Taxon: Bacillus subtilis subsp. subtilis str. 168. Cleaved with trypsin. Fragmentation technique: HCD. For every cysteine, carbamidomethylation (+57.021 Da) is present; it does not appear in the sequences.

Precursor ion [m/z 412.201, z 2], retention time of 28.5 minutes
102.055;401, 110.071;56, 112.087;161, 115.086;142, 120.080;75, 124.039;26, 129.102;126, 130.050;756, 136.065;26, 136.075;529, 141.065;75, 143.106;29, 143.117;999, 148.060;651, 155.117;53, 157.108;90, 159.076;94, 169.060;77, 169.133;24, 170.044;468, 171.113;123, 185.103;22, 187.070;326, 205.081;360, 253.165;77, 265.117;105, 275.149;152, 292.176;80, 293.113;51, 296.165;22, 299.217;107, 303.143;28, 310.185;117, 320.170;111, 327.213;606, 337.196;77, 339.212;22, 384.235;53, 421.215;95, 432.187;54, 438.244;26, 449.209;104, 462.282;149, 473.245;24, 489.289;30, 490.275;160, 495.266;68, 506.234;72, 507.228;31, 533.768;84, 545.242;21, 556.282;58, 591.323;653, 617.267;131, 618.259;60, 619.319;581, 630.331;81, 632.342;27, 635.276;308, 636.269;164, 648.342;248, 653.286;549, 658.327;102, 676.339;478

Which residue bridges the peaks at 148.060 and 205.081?
Gap 57.021: glycine (G), residue mass 57.021.

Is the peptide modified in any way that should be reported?
No modifications to list.

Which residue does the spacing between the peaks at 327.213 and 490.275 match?
The residue matching the gap of 163.062 is tyrosine (Y), residue mass 163.063.

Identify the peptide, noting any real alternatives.
GIRYEGE, probability 0.95

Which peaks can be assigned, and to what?
m/z 143.117: a2
m/z 130.050: y1-H2O
m/z 591.323: a5
m/z 148.060: y1
m/z 327.213: b3
m/z 619.319: b5
m/z 653.286: y5
m/z 136.075: Imm-Y
m/z 676.339: b6
m/z 102.055: Imm-E
m/z 205.081: y2
m/z 187.070: y2-H2O
m/z 635.276: y5-H2O
m/z 648.342: a6
m/z 112.087: Imm-R-NH3
m/z 490.275: b4
m/z 462.282: a4
m/z 171.113: b2
m/z 310.185: b3-NH3
m/z 320.170: internal RY
m/z 299.217: a3
m/z 265.117: internal YE-CO
m/z 658.327: b6-H2O
m/z 292.176: internal RY-CO
m/z 506.234: internal RYEG
m/z 293.113: internal YE
m/z 473.245: b4-NH3

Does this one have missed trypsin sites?
The number of missed sites is 1: after R3.

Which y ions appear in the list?
y1, y2 and y5.

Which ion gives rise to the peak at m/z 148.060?
The peak at m/z 148.060 is assigned to y1, which represents the last residue (E), charge 1+.

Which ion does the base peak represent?
The peak at m/z 143.117 comes from a2, that is, the first 2 residues (GI), charge 1+, minus CO.